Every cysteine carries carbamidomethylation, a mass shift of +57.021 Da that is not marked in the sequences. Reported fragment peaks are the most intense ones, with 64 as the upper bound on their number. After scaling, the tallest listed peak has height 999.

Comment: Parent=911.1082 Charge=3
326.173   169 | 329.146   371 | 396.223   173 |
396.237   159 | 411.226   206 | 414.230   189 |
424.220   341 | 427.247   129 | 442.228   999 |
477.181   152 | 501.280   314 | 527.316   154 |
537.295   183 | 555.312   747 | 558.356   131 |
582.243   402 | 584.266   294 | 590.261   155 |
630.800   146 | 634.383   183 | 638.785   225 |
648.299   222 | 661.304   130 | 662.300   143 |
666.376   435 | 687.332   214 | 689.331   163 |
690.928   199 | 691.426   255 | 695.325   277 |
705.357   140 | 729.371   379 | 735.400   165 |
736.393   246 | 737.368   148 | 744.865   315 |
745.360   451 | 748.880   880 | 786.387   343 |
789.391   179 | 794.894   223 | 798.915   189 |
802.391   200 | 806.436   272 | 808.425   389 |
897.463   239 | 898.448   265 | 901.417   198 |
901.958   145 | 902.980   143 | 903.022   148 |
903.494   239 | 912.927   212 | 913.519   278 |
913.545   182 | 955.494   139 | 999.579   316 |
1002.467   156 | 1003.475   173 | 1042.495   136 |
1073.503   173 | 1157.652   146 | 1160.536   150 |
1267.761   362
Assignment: NM(+15.99)VTGAAQMDGAILVVAATDGPMPQTR 0.90
PTMs: oxidation on M2
Precursor mass error: -4.1 ppm
Fragment matches:
501.280,y_4
729.371,y_6
786.387,y_7
901.417,y_8
1002.467,y_9
1073.503,y_10
590.261,b_6
661.304,b_7
897.463,y_18-H2O(2+)
1003.475,y_9+i

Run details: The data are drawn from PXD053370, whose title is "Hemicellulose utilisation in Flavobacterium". Species: Flavobacterium sp. F52. Sample conditions: strain: DSM2064 (UW101); material: whole cells; medium: minimal A medium with glucose. Proteins were proteolysed with trypsin. Run on Orbitrap Fusion.